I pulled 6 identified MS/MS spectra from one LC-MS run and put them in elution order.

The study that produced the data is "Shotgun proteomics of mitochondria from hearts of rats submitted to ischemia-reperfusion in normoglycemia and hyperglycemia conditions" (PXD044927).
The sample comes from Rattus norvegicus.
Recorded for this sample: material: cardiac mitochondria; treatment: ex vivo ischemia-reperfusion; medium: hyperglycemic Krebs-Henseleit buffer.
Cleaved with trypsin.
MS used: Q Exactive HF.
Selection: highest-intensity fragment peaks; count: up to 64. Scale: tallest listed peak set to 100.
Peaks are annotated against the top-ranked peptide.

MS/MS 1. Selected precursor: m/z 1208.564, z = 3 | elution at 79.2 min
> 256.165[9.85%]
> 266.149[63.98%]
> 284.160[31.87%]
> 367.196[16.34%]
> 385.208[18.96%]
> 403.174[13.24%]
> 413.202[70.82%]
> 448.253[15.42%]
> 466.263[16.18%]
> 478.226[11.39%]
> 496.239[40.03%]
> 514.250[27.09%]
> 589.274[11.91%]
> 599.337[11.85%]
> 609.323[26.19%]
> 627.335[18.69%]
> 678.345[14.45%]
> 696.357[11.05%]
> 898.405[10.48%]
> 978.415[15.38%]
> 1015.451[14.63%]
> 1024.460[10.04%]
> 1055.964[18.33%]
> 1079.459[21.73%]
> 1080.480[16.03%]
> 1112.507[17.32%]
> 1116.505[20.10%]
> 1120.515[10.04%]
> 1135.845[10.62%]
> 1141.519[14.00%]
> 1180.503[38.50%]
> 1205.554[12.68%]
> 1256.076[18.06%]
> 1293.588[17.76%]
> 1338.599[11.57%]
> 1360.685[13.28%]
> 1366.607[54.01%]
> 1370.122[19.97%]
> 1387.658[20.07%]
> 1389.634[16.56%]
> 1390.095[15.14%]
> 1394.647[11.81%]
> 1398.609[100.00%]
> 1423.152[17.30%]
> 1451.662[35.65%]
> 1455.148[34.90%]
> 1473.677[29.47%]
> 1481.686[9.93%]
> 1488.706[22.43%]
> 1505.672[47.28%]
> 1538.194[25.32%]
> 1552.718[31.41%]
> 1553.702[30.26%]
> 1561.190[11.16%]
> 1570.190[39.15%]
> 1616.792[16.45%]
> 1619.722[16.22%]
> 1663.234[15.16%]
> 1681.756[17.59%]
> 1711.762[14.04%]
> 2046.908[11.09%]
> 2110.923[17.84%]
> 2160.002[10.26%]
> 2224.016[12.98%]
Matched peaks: {"y(2)": 403.174, "y(4)": 589.274, "y(7)": 978.415, "y(8)": 1079.459, "y(9)": 1180.503, "y(10)": 1293.588, "y(11)": 1394.647, "y(12)": 1451.662, "y(13)": 1552.718, "y(15)^2": 898.405, "y(17)": 2110.923, "y(17)^2": 1055.964, "y(18)": 2224.016, "y(20)^2": 1205.554, "y(21)^2": 1256.076, "y(22)^2": 1370.122, "y(23)^2": 1398.609, "y(24)^2": 1455.148, "y(25)^2": 1505.672, "y(26)^2": 1570.190, "y(27)^2": 1619.722, "y(28)^2": 1663.234, "y(29)^2": 1711.762, "y(29)^3": 1141.519, "b(4)": 385.208, "b(10)": 1112.507, "y(9)-CH4SO": 1116.505, "y(12)-CH4SO": 1387.658, "y(13)-CH4SO": 1488.706, "y(14)-CH4SO": 1616.792, "y(17)-CH4SO": 2046.908, "y(18)-CH4SO": 2160.002, "y(23)-CH4SO^2": 1366.607, "y(23)-H2O^2": 1389.634, "y(23)-NH3^2": 1390.095, "y(24)-CH4SO^2": 1423.152, "y(25)-CH4SO^2": 1473.677, "y(26)-CH4SO^2": 1538.194, "y(26)-H2O^2": 1561.190, "b(4)-H2O": 367.196, "b(5)-H2O": 466.263, "b(7)-H2O": 696.357, "int. PSV-H2O": 266.149, "int. PSV": 284.160, "int. PSVE": 413.202, "int. PSVET": 514.250, "int. PSVETL": 627.335}
Top hit: SLPSVETLGC[Nethylmaleimide]TSVIC[Nethylmaleimide]SDKTGTLTTNQM[Oxidation]SVC[Nethylmaleimide]R via the M+1 peak
Probability: 99%
Modifications: N-ethylmaleimide on C10, N-ethylmaleimide on C15, oxidation on M27 and N-ethylmaleimide on C30
Molecular formula: C149H248N40O56S4
Measured neutral mass: 3622.670 Da (M+1 peak)
Order not shown by the fragments: S1-L2, S12-V13, C15-S16, D17-K18, N25-M27, S28-V29, C30-R31

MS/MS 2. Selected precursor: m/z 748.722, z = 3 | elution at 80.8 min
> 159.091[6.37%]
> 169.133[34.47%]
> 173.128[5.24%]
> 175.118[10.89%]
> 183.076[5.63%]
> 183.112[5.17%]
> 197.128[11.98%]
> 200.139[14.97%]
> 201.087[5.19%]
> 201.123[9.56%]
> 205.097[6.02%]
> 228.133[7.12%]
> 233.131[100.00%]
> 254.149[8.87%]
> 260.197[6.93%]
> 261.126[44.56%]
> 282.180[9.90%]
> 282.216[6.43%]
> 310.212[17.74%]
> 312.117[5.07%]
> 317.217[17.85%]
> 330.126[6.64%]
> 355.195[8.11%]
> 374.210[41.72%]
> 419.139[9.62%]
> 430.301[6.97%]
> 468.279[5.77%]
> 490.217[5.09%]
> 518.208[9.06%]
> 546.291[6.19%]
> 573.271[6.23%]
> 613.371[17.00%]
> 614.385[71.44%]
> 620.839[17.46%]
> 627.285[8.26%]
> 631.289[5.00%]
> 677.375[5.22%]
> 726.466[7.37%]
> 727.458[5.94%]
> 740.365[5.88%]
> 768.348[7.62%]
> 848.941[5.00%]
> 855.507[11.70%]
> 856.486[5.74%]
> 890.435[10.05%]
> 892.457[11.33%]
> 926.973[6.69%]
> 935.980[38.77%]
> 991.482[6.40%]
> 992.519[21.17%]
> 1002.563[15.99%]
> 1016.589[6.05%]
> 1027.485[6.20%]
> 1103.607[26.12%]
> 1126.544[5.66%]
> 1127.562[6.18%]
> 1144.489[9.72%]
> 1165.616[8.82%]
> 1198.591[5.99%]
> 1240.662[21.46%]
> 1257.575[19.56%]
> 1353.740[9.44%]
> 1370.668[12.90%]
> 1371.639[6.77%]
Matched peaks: {"y(2)": 260.197, "y(3)": 317.217, "y(4)": 430.301, "y(6)": 614.385, "y(7)": 727.458, "y(9)": 1016.589, "y(10)": 1103.607, "y(11)": 1240.662, "y(11)^2": 620.839, "y(12)": 1353.740, "y(12)^2": 677.375, "y(15)^2": 848.941, "y(16)^2": 892.457, "y(17)^2": 935.980, "y(18)^2": 992.519, "b(2)": 261.126, "b(3)": 374.210, "y(17)-H2O^2": 926.973, "b(2)-CH4SO": 197.128, "b(3)-CH4SO": 310.212, "a(2)": 233.131, "int. IS-CO": 173.128, "int. IS-H2O": 183.112, "int. IS": 201.123, "int. AIP": 282.180, "int. PSLG": 355.195, "int. SSED": 419.139, "int. PSLGL": 468.279, "immonium W": 159.091}
Top hit: M[Oxidation]LISSEDVLHSW[Dioxidation]AIPSLGLK
Probability: 85%
Modifications: oxidation on M1 and dioxidation on W12
Molecular formula: C100H162N24O32S
Protein: Cytochrome c oxidase subunit 2 (Mt-co2, Q5UAJ6)
Measured neutral mass: 2243.144 Da
Order not shown by the fragments: M1-L2, E6-V8, W12-A13, P15-S16, L19-K20

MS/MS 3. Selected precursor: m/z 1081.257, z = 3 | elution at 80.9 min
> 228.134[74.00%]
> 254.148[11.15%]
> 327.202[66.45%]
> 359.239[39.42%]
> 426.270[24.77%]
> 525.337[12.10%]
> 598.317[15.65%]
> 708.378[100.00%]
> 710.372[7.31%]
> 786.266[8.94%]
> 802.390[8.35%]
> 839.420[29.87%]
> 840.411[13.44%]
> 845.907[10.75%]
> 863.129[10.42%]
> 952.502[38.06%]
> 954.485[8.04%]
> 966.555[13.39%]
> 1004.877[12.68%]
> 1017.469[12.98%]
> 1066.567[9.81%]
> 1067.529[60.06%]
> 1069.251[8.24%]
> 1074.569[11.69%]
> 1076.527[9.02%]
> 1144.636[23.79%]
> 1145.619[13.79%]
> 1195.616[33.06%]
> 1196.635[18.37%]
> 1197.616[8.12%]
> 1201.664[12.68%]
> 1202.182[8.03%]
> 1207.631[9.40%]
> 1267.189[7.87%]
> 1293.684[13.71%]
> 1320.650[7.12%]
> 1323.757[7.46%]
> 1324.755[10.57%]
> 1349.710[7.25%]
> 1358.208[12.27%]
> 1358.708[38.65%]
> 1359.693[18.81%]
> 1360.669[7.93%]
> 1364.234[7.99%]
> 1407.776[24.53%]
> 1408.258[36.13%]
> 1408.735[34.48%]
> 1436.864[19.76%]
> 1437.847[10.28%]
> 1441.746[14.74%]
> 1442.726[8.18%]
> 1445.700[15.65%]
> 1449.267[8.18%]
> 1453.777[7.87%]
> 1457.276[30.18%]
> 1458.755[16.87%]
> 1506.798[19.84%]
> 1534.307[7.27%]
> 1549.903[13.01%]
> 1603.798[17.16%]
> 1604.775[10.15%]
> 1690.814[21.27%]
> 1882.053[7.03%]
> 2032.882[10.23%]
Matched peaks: {"y(3)": 359.239, "y(6)": 708.378, "y(7)": 839.420, "y(8)": 952.502, "y(9)": 1067.529, "y(10)": 1195.616, "y(10)^2": 598.317, "y(11)": 1358.708, "y(12)": 1445.700, "y(14)": 1603.798, "y(14)^2": 802.390, "y(15)": 1690.814, "y(15)^2": 845.907, "y(23)^2": 1293.684, "y(24)^2": 1358.208, "y(25)^2": 1407.776, "y(26)^2": 1457.276, "y(27)^2": 1506.798, "y(27)^3": 1004.877, "b(2)": 228.134, "b(3)": 327.202, "b(4)": 426.270, "b(5)": 525.337, "b(9)": 966.555, "b(12)": 1323.757, "b(13)": 1436.864, "b(18)": 1882.053, "b(21)^2": 1144.636, "y(24)-NH3^2": 1349.710, "parent-H2O^3": 1074.569, "b(12) isotope": 1324.755}
Top hit: NIVVVEGVRIPFLLSGTSYKDLMPHDLAR via the M+2 peak
Probability: 99%
Modifications: none
Molecular formula: C147H239N39O41S
Protein: Trifunctional enzyme subunit beta, mitochondrial (Hadhb, Q60587)
Measured neutral mass: 3240.749 Da (M+2 peak)
Order not shown by the fragments: N1-I2, G7-R9, I10-F12, G16-T17, P24-D26, L27-R29

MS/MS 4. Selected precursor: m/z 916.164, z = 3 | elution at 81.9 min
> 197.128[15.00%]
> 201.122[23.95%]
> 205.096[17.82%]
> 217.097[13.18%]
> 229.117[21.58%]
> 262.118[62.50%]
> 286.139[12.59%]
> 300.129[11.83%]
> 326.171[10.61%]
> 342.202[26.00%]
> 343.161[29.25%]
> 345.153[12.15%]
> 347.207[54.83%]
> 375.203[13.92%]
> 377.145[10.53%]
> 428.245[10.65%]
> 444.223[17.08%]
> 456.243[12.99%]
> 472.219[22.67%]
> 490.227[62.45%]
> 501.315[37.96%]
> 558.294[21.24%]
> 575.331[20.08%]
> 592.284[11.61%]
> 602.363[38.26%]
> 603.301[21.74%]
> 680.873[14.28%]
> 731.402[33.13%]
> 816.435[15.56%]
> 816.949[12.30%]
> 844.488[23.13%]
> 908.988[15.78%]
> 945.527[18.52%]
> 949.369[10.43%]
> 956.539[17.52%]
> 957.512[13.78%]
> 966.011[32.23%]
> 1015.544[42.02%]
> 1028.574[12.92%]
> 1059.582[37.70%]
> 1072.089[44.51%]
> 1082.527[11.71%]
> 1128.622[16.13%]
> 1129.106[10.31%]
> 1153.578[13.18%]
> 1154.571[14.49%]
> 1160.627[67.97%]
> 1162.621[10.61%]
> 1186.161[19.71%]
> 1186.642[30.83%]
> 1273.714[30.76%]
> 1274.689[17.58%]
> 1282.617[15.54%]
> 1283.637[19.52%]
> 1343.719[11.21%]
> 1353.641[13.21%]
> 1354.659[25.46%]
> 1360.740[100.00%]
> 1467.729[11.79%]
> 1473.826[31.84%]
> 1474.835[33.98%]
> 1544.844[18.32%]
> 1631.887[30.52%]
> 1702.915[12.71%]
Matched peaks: {"y(4)": 501.315, "y(5)": 602.363, "y(6)": 731.402, "y(7)": 844.488, "y(8)": 945.527, "y(9)": 1059.582, "y(10)": 1160.627, "y(11)": 1273.714, "y(12)": 1360.740, "y(12)^2": 680.873, "y(13)": 1473.826, "y(14)": 1544.844, "y(15)": 1631.887, "y(16)": 1702.915, "y(17)^2": 908.988, "y(18)^2": 966.011, "y(19)^2": 1015.544, "y(20)^2": 1072.089, "y(21)^2": 1128.622, "y(22)^2": 1186.161, "b(2)": 205.096, "b(3)": 262.118, "b(4)": 375.203, "b(5)": 490.227, "y(12)-NH3": 1343.719, "y(18)-NH3^2": 957.512, "b(5)-H2O": 472.219, "a(4)": 347.207, "int. IS": 201.122, "int. ID": 229.117, "int. GID": 286.139, "int. NNA": 300.129, "int. IDI": 342.202, "int. GGID": 343.161, "y(13) isotope": 1474.835}
Top hit: FGGIDILVNNASAISLTNTLETPTKR via the M+1 peak
Probability: 99%
Modifications: none
Molecular formula: C120H201N33O40
Protein: Hydroxysteroid dehydrogenase-like protein 2 (Hsdl2, Q4V8F9)
Measured neutral mass: 2745.470 Da (M+1 peak)
Order not shown by the fragments: F1-G2, P23-R26

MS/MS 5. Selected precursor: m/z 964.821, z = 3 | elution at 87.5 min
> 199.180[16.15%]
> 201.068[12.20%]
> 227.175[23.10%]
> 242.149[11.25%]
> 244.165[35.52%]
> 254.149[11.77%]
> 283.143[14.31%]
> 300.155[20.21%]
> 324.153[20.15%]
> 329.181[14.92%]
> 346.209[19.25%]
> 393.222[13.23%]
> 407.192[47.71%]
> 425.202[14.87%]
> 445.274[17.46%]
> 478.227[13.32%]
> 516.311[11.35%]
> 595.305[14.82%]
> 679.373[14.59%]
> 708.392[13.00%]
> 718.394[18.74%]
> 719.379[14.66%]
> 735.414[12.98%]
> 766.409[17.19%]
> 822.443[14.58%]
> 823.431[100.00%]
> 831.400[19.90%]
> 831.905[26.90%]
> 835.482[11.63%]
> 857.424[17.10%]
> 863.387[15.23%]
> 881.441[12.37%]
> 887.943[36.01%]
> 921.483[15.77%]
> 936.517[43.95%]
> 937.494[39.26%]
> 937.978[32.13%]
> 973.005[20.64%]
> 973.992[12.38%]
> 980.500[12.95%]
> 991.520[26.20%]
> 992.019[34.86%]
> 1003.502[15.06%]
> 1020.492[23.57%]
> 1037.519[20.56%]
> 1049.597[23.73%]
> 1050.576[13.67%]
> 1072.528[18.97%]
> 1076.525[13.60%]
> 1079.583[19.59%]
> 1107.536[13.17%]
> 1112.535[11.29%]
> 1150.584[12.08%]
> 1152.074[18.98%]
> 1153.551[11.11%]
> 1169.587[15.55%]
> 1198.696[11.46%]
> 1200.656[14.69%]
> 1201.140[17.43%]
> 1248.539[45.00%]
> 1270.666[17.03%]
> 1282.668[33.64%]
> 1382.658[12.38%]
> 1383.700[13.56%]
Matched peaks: {"y(3)": 346.209, "y(4)": 445.274, "y(5)": 516.311, "y(6)": 679.373, "y(7)": 766.409, "y(8)": 823.431, "y(9)": 936.517, "y(10)": 1049.597, "y(16)^2": 822.443, "b(3)": 300.155, "b(8)": 857.424, "b(9)": 1020.492, "b(10)": 1248.539, "y(3)-NH3": 329.181, "int. PPE": 324.153, "int. PPET": 425.202, "int. PPETAV": 595.305}
Top hit: EGILSDEIYC[Nethylmaleimide]PPETAVLLGSYAVQAK via the M+1 peak
Probability: 90%
Modifications: N-ethylmaleimide on C10
Molecular formula: C130H203N29O43S
Protein: Ezrin (Ezr, P31977)
Measured neutral mass: 2891.441 Da (M+1 peak)
Order not shown by the fragments: E1-I3, L4-I8, P11-V16, Q24-K26

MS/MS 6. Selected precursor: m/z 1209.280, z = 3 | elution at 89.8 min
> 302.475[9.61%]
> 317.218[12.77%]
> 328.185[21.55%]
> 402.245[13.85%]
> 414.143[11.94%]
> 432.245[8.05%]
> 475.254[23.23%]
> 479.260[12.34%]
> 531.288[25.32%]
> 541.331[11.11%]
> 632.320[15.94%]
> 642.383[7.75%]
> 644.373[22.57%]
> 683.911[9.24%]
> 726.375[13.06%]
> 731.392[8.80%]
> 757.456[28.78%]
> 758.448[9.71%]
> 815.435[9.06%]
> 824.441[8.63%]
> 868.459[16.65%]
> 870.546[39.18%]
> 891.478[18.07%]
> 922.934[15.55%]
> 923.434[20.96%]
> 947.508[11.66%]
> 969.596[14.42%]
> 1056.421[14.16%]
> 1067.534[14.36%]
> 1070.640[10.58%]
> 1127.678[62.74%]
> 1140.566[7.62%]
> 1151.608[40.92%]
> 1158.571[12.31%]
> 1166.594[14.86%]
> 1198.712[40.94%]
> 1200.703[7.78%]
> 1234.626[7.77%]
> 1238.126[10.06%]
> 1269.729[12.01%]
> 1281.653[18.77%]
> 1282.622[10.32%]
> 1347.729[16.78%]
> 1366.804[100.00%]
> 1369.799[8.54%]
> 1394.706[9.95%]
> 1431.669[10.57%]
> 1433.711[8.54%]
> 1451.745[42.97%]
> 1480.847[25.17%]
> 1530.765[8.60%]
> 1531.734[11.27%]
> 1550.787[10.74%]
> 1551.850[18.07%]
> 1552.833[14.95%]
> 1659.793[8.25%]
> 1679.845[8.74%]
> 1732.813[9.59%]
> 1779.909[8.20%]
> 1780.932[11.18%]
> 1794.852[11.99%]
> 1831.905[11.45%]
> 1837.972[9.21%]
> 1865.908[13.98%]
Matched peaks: {"y(3)": 402.245, "y(4)": 531.288, "y(5)": 644.373, "y(6)": 757.456, "y(7)": 870.546, "y(8)": 969.596, "y(9)": 1070.640, "y(10)": 1127.678, "y(11)": 1198.712, "y(12)": 1269.729, "y(13)": 1366.804, "y(13)^2": 683.911, "y(14)": 1480.847, "y(16)": 1779.909, "b(3)": 328.185, "b(4)": 475.254, "b(9)": 1158.571, "b(12)": 1431.669, "b(13)": 1530.765, "b(14)": 1659.793, "b(16)^2": 922.934, "b(9)-H2O": 1140.566, "int. NAC[Nethylmaleimide]": 414.143, "b(16)^2 isotope": 923.434}
Top hit: DVLFLKDC[Nethylmaleimide]VGSEVENAC[Nethylmaleimide]ANPAAGTVILLENLR via the M+2 peak
Probability: 95%
Modifications: N-ethylmaleimide on C8 and N-ethylmaleimide on C17
Molecular formula: C158H255N41O52S2
Protein: Phosphoglycerate kinase 1 (Pgk1, P16617)
Measured neutral mass: 3624.818 Da (M+2 peak)
Order not shown by the fragments: D1-L3, L5-V9, G10-E12, N15-A16, C17-A18, N30-R32